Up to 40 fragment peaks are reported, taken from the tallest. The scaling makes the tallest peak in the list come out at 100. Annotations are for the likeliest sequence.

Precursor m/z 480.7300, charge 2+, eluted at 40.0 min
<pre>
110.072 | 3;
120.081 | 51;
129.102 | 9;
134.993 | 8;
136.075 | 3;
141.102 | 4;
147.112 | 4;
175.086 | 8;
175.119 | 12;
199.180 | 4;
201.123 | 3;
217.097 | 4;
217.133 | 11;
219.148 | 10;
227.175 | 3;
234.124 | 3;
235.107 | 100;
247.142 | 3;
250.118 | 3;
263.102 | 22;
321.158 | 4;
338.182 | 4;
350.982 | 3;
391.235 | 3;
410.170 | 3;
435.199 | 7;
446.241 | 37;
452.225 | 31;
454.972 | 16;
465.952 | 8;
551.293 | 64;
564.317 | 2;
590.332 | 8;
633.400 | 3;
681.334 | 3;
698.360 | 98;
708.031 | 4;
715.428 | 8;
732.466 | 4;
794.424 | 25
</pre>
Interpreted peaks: 175.119: y1 +R, 338.182: y2 +Y, 452.225: y3 +N, 551.293: y4 +V, 698.360: y5 +F, 263.102: b2 +N(deam)F, 410.170: b3 +F, 321.158: y2-NH3, 435.199: y3-NH3, 681.334: y5-NH3, 235.107: a2, 219.148: FV-CO internal, 247.142: FV internal, 120.081: immonium F, 136.075: immonium Y
Candidate: N(deam)FFVNYR (confidence 99%)
Mods: deamidation on N1
Chemical formula: C46H61N11O12
Observed mass: 959.445 Da
Stretches of unproven order: N1-F2

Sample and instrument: The sample is from Homo sapiens. Proteins were proteolysed with trypsin. How were the ions fragmented? By HCD.